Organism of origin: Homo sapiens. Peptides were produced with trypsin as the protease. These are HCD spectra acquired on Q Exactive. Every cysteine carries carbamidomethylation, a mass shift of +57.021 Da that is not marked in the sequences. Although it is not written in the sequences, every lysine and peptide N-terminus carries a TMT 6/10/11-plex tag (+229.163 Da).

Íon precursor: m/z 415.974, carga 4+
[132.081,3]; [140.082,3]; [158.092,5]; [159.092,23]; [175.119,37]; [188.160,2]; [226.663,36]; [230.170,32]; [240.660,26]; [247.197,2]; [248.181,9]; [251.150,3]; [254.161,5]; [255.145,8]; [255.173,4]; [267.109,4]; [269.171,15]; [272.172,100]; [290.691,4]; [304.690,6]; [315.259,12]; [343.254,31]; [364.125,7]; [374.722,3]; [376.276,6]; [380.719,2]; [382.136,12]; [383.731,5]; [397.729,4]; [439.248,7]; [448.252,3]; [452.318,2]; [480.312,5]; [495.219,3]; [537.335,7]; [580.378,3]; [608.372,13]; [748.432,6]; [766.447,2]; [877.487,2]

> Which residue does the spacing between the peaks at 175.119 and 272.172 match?
The separation is 97.053, consistent with proline (P) at residue mass 97.053.

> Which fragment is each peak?
158.092 → y1-NH3
159.092 → Imm-W
175.119 → y1
230.170 → cleaved tag
240.660 → b2++
251.150 → internal LH
254.161 → y2-H2O
255.145 → y2-NH3
267.109 → internal HE
269.171 → b3++
272.172 → y2
304.690 → b4++
315.259 → a1
343.254 → b1
364.125 → internal HED-H2O
382.136 → internal HED
397.729 → b5++
439.248 → b6-H2O++
448.252 → b6++
452.318 → a2
480.312 → b2
495.219 → internal LHED
537.335 → b3
580.378 → a4
608.372 → b4
877.487 → b6-H2O

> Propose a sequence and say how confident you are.
LHGAWTLHEDPR
P(correct): 99%

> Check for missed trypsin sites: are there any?
None.

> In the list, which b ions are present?
b1, b2, b3, b4, b5 and b6.